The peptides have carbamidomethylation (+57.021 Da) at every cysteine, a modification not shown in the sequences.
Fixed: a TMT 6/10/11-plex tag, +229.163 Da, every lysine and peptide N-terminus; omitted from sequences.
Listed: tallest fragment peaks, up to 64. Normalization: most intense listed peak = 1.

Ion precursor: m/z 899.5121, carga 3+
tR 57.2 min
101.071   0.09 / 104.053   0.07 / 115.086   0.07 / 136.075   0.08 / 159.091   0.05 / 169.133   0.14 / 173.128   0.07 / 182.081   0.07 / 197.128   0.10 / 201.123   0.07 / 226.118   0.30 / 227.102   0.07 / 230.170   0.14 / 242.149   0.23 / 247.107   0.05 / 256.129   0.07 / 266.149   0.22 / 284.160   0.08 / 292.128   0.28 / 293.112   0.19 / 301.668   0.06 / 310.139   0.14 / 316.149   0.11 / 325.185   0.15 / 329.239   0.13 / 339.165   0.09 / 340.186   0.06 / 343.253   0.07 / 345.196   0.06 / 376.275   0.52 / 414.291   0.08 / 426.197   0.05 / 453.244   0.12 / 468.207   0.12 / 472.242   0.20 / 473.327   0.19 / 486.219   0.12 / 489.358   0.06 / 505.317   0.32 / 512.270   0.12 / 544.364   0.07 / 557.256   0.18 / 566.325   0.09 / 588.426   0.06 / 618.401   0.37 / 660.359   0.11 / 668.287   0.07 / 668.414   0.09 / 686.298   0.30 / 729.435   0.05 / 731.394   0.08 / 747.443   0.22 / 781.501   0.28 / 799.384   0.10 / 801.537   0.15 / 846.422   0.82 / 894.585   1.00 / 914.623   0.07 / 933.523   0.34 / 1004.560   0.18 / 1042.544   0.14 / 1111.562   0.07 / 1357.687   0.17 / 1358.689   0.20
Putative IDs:
- VPELLIPGTTEAELAWELEK, confident
Observed mass: 2695.514 Da
Assignments: y(1)+ +K at 376.275; y(2)+ +E at 505.317; y(3)+ +L at 618.401; y(4)+ +E at 747.443; y(5)+ +W at 933.523; y(6)+ +A at 1004.560; b(1)+ +V at 329.239; b(4)+ +PEL at 668.414; b(5)+ +L at 781.501; b(6)+ +I at 894.585; y(4)-H2O+ at 729.435; int(PGT) at 256.129; int(PEL) at 340.186; int(PGTTE) at 486.219; int(PGTTEA) at 557.256; immonium W at 159.091; tag ion at 230.170

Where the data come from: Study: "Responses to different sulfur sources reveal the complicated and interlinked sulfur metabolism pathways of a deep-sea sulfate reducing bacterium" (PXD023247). Sampled organism(s): Oceanidesulfovibrio marinus. Experimental condition: run type: fraction series; strain: CS1; material: cells. The peptides come from proteins digested with trypsin. Fragmentation was carried out by HCD, with Q Exactive Plus as the instrument.